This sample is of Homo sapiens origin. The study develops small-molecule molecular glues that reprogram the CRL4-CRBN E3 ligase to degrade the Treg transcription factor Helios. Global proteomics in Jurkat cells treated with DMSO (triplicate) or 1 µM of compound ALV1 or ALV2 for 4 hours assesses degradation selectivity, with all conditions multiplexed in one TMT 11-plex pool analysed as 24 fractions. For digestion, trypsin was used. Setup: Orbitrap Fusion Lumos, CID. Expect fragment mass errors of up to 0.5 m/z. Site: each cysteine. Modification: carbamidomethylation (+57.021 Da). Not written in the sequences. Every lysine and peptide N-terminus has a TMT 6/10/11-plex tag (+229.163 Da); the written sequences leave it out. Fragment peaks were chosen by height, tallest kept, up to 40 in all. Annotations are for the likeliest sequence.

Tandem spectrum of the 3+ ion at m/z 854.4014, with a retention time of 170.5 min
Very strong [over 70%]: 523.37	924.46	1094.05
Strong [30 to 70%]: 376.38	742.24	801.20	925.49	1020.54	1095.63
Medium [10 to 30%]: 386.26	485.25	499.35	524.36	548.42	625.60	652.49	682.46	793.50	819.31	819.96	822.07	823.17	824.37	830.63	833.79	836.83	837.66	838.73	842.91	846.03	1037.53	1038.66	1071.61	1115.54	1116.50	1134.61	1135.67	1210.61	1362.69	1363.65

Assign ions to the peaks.
376.38: y1 +K, 523.37: y2 +F, 652.49: y3 +E, 819.31: y11^2+, 793.50: b5, 924.46: b6 +M, 1134.61: b8 +PI, 625.60: b9^2+ +D, 1362.69: b10 +L, 524.36: y2 isotope, 925.49: b6 isotope, 1363.65: b10 isotope

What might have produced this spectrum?
TSMDEMPIDLCEEEEFK (prob. 0.99)

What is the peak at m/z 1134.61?
The peak at m/z 1134.61 is assigned to b8, which represents the first 8 residues (TSMDEMPI), charge 1+.

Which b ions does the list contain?
b5, b6, b8, b9 and b10.

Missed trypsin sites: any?
Missed sites: 0.